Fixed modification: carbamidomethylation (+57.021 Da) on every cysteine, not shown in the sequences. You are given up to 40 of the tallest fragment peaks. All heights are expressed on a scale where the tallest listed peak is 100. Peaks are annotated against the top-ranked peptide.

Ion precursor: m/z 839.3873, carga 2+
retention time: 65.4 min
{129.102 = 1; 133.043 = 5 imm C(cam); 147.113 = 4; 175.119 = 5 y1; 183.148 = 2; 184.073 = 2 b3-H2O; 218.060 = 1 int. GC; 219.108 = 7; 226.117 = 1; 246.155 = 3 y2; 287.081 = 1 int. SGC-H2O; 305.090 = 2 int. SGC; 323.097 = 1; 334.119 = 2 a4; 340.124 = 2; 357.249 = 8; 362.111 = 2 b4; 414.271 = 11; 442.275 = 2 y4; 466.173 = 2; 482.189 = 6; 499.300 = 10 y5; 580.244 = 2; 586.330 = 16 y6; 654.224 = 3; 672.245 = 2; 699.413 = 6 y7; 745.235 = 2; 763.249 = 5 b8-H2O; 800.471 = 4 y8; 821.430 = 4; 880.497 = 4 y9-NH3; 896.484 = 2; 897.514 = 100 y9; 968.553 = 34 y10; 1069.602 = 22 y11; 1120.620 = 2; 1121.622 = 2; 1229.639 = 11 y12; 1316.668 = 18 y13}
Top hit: GSGCSCTAPTLSGPVAR
Est. probability: 0.99
Lower-ranked matches: nothing close
Molecular formula: C66H112N22O25S2; Calculated mass: 1676.7610 Da; Share of listed intensity explained: 80%; Protein's organism: Mus musculus; Precursor neutral mass: 1676.760 Da

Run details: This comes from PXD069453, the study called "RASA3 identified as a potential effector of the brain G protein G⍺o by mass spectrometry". This one is from Mus musculus. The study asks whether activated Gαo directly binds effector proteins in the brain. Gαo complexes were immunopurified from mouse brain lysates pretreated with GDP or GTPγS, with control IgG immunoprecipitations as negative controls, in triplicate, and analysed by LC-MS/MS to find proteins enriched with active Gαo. The sample: material: whole brain lysate immunoprecipitate; treatment: anti-Gαo IP, GDP; dose: 100 µM nucleotide; extract: gel plug in-gel tryptic digest. The proteins had been digested by trypsin. Instrument of acquisition: Q Exactive Plus.